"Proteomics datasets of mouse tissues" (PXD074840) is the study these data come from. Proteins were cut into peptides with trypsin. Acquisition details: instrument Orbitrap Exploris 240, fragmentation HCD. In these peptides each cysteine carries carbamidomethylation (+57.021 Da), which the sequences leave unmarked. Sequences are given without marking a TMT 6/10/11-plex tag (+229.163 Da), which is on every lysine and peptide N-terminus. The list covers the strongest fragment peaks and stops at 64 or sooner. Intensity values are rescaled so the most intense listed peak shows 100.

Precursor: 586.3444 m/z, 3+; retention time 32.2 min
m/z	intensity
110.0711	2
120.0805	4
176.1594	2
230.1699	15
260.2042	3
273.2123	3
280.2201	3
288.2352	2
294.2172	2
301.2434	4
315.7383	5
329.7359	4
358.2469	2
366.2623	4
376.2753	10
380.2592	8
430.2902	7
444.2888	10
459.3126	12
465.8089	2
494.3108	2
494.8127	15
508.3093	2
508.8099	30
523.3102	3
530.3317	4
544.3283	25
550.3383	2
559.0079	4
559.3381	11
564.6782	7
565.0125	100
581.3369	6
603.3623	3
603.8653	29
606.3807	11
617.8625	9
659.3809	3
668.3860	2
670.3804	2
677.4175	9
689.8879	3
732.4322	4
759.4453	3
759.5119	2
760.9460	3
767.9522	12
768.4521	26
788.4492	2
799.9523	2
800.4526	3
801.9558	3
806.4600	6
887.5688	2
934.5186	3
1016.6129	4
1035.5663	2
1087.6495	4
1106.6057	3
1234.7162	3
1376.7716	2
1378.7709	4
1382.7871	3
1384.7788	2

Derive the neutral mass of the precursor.
Neutral mass: 1756.011 Da; formula: (m/z − 1.00728) × 3.

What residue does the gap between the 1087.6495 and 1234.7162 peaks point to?
The difference is 147.0667, which corresponds to phenylalanine (F), residue mass 147.0684.

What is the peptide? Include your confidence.
KATQEAFM[Oxidation]K - 0.99

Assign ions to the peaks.
m/z 120.0805: immonium F
m/z 230.1699: whole tag
m/z 294.2172: b1^2
m/z 329.7359: b2^2
m/z 376.2753: y1
m/z 380.2592: b3^2
m/z 444.2888: b4^2
m/z 459.3126: y2-CH4SO
m/z 508.8099: b5^2
m/z 523.3102: y2
m/z 544.3283: b6^2
m/z 565.0125: p-CH4SO^3
m/z 606.3807: y3-CH4SO
m/z 617.8625: b7^2
m/z 670.3804: y3
m/z 677.4175: y4-CH4SO
m/z 759.5119: b3
m/z 806.4600: y5-CH4SO
m/z 887.5688: b4
m/z 934.5186: y6-CH4SO
m/z 1016.6129: b5
m/z 1035.5663: y7-CH4SO
m/z 1087.6495: b6
m/z 1106.6057: y8-CH4SO
m/z 1234.7162: b7

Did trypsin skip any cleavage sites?
missed=1; after K1.